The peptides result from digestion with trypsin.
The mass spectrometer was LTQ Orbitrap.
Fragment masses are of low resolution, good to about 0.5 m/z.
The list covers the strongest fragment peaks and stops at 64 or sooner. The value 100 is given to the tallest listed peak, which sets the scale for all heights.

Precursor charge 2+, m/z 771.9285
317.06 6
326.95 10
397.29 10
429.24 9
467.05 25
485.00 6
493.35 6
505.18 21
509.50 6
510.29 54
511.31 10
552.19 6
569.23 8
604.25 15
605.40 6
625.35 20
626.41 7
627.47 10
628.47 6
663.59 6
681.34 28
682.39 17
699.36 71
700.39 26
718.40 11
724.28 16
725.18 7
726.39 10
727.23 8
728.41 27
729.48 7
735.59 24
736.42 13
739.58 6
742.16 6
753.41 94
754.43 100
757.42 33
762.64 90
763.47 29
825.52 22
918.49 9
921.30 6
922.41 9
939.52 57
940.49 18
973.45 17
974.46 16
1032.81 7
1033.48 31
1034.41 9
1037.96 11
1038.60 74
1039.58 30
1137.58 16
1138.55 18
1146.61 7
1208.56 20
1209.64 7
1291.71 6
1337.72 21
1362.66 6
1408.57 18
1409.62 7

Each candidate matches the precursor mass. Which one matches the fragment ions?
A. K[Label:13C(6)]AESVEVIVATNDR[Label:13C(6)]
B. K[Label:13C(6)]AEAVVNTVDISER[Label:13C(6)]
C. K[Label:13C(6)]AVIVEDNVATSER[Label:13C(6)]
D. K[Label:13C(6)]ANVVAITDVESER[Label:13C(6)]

(B)

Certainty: 99%
Assignments: 762.64: precursor-H2O^2, 1038.60: y9, 939.52: y8, 510.29: y4, 1033.48: b10, 1039.58: y9 isotope, 825.52: y7, 1337.72: y12, 505.18: b5, 625.35: y5, 1208.56: y11, 940.49: y8 isotope, 1408.57: y13, 1137.58: y10, 724.28: y6, 604.25: b6, 718.40: b7, 511.31: y4 isotope, 397.29: y3, 918.49: b9, 1034.41: b10 isotope, 922.41: y8-NH3, 569.23: y10^2, 1209.64: y11 isotope, 725.18: y6 isotope, 1409.62: y13 isotope, 626.41: y5 isotope, 1146.61: b11, 605.40: b6 isotope, 317.06: b3-H2O, 1362.66: b13, 493.35: y4-NH3, 921.30: y8-H2O